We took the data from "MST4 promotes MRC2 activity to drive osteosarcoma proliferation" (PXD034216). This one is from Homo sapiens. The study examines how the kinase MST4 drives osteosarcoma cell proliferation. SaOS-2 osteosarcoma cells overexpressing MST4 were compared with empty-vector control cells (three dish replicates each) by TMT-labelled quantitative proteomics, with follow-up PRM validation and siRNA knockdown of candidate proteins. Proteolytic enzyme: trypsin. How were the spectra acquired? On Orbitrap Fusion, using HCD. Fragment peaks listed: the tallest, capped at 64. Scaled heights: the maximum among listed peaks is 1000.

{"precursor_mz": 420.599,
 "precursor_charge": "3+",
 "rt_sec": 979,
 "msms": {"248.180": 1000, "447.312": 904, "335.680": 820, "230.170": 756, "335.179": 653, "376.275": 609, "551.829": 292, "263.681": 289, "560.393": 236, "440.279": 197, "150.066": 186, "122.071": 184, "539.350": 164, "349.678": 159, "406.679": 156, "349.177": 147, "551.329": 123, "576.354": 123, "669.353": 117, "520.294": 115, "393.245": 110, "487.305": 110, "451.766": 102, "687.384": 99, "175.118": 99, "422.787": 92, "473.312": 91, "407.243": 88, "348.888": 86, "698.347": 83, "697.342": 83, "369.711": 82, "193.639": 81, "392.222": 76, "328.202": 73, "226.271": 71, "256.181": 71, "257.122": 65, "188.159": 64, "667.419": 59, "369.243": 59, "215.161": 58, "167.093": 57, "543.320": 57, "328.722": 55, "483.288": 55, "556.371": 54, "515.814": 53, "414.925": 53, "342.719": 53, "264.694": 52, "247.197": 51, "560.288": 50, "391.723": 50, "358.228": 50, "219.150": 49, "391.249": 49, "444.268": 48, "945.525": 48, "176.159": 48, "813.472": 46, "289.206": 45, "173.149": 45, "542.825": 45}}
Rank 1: [+229.1629]-RAVQEAK[+229.1629]
Confidence in the match: high, 98%
Formula: C49[13C]8H100N14[15N]2O15
Calculated monoisotopic mass: 1258.7763 Da
Intensity explained: 33%
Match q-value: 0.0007
Order taken from the database: A2-V3
What each peak is:
193.639 b1++
230.170 cleaved tag
342.719 b4++
376.275 y1
393.245 y5-H2O++
407.243 b5++
414.925 parent-NH3+++
440.279 b2-NH3
447.312 y2
539.350 b3-NH3
556.371 b3
576.354 y3
687.384 y4-NH3
813.472 b5